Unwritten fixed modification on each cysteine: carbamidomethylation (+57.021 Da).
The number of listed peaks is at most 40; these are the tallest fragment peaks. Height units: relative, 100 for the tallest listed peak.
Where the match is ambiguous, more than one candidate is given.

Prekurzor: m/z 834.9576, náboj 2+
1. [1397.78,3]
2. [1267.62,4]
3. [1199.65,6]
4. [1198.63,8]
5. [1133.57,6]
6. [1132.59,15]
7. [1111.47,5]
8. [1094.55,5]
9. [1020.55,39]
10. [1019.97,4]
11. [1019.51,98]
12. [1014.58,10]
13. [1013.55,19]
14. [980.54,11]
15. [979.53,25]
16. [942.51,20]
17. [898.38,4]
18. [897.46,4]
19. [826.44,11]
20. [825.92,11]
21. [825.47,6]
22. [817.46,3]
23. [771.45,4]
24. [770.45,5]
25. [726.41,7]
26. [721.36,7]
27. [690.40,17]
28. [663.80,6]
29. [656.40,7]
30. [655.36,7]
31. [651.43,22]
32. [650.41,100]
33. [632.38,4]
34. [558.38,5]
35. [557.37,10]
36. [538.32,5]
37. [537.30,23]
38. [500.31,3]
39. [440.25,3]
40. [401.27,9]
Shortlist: {"SLARFDLTDIPPAPR": "almost certain, 98%"}
Chemical formula: C75H121N21O22
Precursor error: +0.7 ppm
Explained intensity: 64%
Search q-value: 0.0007
From protein: Chaperone protein DnaK (dnaK, A0A1E7YMD0)
Location: 453-467
Taxon: Acidithiobacillus caldus
Residues the ladder does not order: S1-F5, L7-D9, A13-R15
Matched peaks: y4 440.25; y5 +P 537.30; y6 +I 650.41; y9 +LTD 979.53; y10 +D 1094.55; b6 690.40; b9 +LTD 1019.51; b10 +I 1132.59; b12++ +PP 663.80; y6-H2O 632.38; b5-H2O 557.37; p-H2O++ 825.92; y5 iso1 538.32; y6 iso1 651.43; y9 iso1 980.54; b10 iso1 1133.57

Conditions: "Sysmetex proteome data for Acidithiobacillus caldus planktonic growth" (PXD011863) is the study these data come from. Organism: Acidithiobacillus caldus. Experimental condition: material: planktonic cells. Cleavage enzyme: trypsin. The peptides were measured on LTQ Orbitrap Elite. Low-resolution MS/MS; allow 0.5 m/z on fragment masses.